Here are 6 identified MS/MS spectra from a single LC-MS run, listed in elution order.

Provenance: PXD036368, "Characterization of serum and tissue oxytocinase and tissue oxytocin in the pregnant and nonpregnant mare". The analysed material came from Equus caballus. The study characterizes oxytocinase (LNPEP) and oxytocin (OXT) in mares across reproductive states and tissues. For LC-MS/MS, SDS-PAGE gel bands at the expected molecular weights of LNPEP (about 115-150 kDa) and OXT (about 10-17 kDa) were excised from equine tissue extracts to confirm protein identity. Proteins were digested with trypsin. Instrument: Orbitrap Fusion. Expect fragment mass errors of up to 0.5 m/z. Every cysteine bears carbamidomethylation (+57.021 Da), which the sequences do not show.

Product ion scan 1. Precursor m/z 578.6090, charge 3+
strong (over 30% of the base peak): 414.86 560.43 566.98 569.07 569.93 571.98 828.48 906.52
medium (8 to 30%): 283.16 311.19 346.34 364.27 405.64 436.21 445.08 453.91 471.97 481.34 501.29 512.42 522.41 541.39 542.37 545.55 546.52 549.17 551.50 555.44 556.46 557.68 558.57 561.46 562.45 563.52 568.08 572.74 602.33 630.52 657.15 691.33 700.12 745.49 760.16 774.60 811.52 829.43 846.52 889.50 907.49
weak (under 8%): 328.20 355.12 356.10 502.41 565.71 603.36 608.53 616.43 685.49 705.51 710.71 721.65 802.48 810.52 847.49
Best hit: ANKFTETNPETYYR
P(correct): 99%
Bond coverage: 5 of 13
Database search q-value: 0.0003
Protein match: Low-density lipoprotein receptor-related protein 2 (LRP2, F6ZGI6)
Annotated peaks:
566.98 → b(10)^2+
414.86 → y(6)^2+
906.52 → b(8)
828.48 → y(6)
453.91 → b(8)^2+
602.33 → y(4)
907.49 → b(8) M+1
691.33 → b(6)
829.43 → y(6) M+1
471.97 → y(7)^2+
522.41 → y(8)^2+
501.29 → y(3)
346.34 → b(6)^2+
603.36 → y(4) M+1
810.52 → y(6)-18
608.53 → b(11)-18^2+

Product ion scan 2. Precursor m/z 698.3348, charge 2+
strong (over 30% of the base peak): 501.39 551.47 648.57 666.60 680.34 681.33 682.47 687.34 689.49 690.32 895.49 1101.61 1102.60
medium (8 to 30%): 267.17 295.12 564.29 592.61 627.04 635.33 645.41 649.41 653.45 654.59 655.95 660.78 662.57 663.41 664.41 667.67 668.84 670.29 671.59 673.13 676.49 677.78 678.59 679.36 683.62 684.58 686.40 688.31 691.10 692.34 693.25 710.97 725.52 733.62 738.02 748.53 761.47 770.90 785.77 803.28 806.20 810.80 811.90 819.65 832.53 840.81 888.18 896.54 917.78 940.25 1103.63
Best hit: M(+15.99)FPTAALM(+15.99)PGAEK
P(correct): 90%
Bond coverage: 5 of 12
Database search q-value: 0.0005
Protein match: Pseudouridine 5'-phosphatase (PUDP, F6Q1R8)
Annotated peaks:
689.49 → precursor-18^2+
1101.61 → y(11)
551.47 → y(11)^2+
501.39 → y(5)
1102.60 → y(11) M+1
648.57 → y(6)
895.49 → b(8)
267.17 → a(2)
832.53 → y(8)
635.33 → b(6)
761.47 → y(7)
564.29 → b(5)
295.12 → b(2)
748.53 → b(7)
896.54 → b(8) M+1

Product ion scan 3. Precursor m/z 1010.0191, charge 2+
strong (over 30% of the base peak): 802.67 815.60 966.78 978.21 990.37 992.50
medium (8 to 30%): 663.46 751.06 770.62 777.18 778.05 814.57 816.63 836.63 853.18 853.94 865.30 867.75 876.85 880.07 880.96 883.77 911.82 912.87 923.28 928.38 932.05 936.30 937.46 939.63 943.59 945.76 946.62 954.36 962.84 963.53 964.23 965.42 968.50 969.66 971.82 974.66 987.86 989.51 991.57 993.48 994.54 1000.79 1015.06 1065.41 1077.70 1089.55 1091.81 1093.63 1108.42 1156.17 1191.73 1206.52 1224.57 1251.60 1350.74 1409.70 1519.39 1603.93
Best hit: LSNTPGVVSAFSTIM(+15.99)SVHR
P(correct): 90%
Bond coverage: 6 of 18
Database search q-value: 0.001
Protein match: ATP synthase peripheral stalk subunit OSCP, mitochondrial (ATP5PO, A0A9L0SXV8)
Annotated peaks:
802.67 → y(15)^2+
1350.74 → y(12)
1251.60 → y(11)
946.62 → y(8)
1603.93 → y(15)
853.18 → y(16)^2+
1093.63 → y(9)

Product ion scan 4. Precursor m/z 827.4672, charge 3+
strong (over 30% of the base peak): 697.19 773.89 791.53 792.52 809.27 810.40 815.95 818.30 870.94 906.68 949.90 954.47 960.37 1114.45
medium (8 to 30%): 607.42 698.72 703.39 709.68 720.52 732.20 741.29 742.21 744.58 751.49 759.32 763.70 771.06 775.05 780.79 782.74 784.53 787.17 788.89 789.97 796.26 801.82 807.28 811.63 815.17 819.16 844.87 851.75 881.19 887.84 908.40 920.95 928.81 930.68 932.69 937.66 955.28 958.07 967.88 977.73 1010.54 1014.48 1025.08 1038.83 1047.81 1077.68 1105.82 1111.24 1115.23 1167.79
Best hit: KGSLSVNEFKELATQQLPHLLK
P(correct): 90%
Bond coverage: 4 of 21
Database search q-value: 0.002
Annotated peaks:
937.66 → b(17)^2+
720.52 → y(6)
1111.24 → b(20)^2+
607.42 → y(5)
1167.79 → b(21)^2+ or y(21)-18^2+
881.19 → b(16)^2+
1077.68 → y(9)

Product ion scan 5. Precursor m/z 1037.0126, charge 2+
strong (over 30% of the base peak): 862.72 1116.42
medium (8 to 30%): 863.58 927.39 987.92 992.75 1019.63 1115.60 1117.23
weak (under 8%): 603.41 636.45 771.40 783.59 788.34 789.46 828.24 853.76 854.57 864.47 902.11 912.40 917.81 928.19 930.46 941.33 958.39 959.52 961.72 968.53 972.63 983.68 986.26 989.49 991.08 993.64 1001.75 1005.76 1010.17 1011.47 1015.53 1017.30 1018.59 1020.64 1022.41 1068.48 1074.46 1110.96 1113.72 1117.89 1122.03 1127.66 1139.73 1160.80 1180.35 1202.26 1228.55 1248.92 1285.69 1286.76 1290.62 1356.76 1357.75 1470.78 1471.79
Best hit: GYEPGVNAGIFNAFATAAFR
P(correct): 99%
Bond coverage: 9 of 19
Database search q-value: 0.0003
Protein match: Lactoperoxidase (PXDN, A0A9L0TF86)
Annotated peaks:
862.72 → y(17)^2+
927.39 → y(18)^2+
1115.60 → y(10)
1470.78 → y(14)
1285.69 → y(12)
1471.79 → y(14) M+1
968.53 → y(9)
1356.76 → y(13)
783.59 → y(7)
1286.76 → y(12) M+1
636.45 → y(6)
1357.75 → y(13) M+1
603.41 → b(6)
771.40 → b(8)-17
1290.62 → b(13)
788.34 → b(8)

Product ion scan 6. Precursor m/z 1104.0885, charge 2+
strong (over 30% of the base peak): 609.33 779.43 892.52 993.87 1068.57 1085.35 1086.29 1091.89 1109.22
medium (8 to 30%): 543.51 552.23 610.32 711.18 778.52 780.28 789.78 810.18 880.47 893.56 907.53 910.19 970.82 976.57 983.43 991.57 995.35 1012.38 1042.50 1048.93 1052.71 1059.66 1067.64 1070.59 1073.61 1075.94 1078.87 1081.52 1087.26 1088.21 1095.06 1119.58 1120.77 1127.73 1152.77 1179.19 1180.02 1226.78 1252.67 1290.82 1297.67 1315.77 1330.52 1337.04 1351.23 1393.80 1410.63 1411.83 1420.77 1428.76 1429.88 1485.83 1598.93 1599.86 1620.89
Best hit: VWDSVSLSTLQVIGLGTFER
P(correct): 90%
Bond coverage: 9 of 19
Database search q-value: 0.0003
Protein match: Echinoderm microtubule-associated protein-like 4 (EML4, A0A9L0RAN3)
Annotated peaks:
779.43 → y(7)
609.33 → y(5)
892.52 → y(8)
991.57 → y(9)
1428.76 → b(13)
1119.58 → y(10)
1599.86 → b(15) M+1
1120.77 → y(10) M+1
1420.77 → y(13)
1598.93 → b(15)
552.23 → y(4)
1429.88 → b(13) M+1
1297.67 → b(12)-18
1070.59 → b(10)-18
1315.77 → b(12) or y(12)-18
1620.89 → y(15)
893.56 → y(8) M+1
780.28 → y(7) M+1
610.32 → y(5) M+1
1485.83 → b(14)
1095.06 → precursor-18^2+
711.18 → y(13)^2+